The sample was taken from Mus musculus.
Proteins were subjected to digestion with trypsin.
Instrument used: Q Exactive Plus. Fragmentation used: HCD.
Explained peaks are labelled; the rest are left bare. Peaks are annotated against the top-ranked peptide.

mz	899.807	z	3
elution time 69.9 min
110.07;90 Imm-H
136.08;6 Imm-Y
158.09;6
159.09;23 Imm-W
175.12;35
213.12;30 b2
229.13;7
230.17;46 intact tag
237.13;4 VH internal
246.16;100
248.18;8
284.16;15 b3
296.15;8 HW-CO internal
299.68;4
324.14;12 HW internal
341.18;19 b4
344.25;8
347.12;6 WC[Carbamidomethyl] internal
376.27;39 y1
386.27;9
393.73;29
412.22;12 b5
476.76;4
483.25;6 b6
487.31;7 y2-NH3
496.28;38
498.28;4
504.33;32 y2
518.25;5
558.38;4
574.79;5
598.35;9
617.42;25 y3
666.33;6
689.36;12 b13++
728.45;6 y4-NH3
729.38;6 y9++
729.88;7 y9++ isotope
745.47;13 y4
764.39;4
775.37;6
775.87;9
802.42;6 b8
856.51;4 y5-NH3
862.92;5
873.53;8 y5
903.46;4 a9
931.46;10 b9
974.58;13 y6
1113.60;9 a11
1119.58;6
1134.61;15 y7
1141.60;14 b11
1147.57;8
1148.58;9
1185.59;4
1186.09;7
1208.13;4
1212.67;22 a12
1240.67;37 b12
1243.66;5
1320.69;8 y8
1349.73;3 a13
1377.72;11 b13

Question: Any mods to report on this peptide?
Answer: Reportable modification: yes; acetylation on the N-terminus, carbamidomethylation on C15 and a TMT 6/10/11-plex tag on K21.

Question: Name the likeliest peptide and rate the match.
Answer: [Acetyl]-AVAGAAYREPLVHWC[Carbamidomethyl]TQQLQK[TMT6plex] - near certain